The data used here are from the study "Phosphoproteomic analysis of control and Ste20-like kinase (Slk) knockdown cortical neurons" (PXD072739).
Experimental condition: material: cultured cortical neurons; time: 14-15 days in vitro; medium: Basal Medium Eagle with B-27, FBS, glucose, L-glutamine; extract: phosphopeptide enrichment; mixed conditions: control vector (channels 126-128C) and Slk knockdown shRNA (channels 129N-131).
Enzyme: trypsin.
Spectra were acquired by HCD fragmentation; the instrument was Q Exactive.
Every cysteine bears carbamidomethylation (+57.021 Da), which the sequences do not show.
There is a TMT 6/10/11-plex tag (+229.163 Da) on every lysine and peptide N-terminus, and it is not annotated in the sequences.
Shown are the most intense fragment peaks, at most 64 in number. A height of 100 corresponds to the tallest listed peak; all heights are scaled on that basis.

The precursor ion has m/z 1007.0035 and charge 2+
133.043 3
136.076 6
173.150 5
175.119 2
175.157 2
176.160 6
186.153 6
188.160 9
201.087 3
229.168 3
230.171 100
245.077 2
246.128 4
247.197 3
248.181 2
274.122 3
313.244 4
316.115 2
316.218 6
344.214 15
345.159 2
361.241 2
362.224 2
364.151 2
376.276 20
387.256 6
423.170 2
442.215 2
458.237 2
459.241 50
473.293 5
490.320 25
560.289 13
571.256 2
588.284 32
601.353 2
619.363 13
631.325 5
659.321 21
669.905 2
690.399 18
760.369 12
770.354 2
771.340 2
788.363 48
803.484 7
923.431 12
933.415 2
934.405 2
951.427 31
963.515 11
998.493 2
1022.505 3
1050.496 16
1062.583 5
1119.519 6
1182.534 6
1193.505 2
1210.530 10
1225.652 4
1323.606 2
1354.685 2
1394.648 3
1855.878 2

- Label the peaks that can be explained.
  376.276 y1 +K, 490.320 y2 +N, 619.363 y3 +E, 690.399 y4 +A, 803.484 y5 +I, 963.515 y6 +C, 1062.583 y7 +V, 1225.652 y8 +Y, 1354.685 y9 +E, 344.214 b1 +N, 459.241 b2 +D, 588.284 b3 +E, 659.321 b4 +A, 788.363 b5 +E, 951.427 b6 +Y, 1050.496 b7 +V, 1210.530 b8 +C, 1323.606 b9 +I, 1394.648 b10 +A, 473.293 y2-17, 601.353 y3-18, 442.215 b2-17, 571.256 b3-17, 770.354 b5-18, 771.340 b5-17, 933.415 b6-18, 934.405 b6-17, 1193.505 b8-17, 316.218 a1, 560.289 a3, 631.325 a4, 760.369 a5, 923.431 a6, 1022.505 a7, 1182.534 a8, 998.493 precursor-17^2+, 201.087 internal-EA, 245.077 internal-DE, 246.128 internal-CI-28, 274.122 internal-CI, 316.115 internal-DEA, 345.159 internal-CIA, 364.151 internal-AEY, 423.170 internal-YVC, 133.043 imm. C(cam), 136.076 imm. Y, 230.171 whole tag

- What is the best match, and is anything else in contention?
  NDEAEYVCIAENK
Assignment confidence: firm